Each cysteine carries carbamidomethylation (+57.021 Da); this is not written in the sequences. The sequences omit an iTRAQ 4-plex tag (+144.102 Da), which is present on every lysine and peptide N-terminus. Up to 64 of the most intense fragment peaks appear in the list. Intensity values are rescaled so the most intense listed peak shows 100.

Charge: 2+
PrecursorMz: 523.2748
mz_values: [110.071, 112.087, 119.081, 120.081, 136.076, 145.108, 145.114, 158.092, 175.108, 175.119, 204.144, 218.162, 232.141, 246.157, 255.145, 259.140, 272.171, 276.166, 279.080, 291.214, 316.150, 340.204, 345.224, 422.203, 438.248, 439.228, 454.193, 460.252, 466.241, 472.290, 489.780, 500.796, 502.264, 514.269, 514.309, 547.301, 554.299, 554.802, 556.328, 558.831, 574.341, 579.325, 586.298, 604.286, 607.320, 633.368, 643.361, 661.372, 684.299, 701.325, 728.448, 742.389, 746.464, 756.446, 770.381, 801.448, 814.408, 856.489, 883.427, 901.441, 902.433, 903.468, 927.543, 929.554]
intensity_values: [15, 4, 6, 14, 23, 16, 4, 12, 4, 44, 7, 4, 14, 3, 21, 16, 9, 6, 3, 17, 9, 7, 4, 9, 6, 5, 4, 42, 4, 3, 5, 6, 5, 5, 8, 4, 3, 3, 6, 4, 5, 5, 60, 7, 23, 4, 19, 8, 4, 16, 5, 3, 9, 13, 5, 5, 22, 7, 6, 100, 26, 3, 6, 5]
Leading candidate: SLDFYTR, very strong
Chemical formula: C45[13C]3H72N11[15N]O14 | Error: -1.1 ppm | Share of listed intensity explained: 48% | Cleavages seen: 6 of 6 | Protein's organism: Mus musculus | Observed mass: 1044.535 Da | Stretches of unproven order: none
Marked peaks: 175.119 y1, 276.166 y2, 439.228 y3, 586.298 y4, 701.325 y5, 814.408 y6, 232.141 b1, 345.224 b2, 460.252 b3, 607.320 b4, 770.381 b5, 158.092 y1-17, 259.140 y2-17, 422.203 y3-17, 684.299 y5-17, 204.144 a1, 579.325 a4, 742.389 a5, 514.269 precursor-18^2, 112.087 imm R-17, 120.081 imm F, 136.076 imm Y, 145.108 cleaved tag

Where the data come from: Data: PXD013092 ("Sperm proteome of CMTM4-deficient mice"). The sample was prepared from Mus musculus. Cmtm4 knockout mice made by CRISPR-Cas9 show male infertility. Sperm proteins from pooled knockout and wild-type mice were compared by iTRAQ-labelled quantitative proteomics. Proteolysis was carried out with trypsin. The data come from Q Exactive.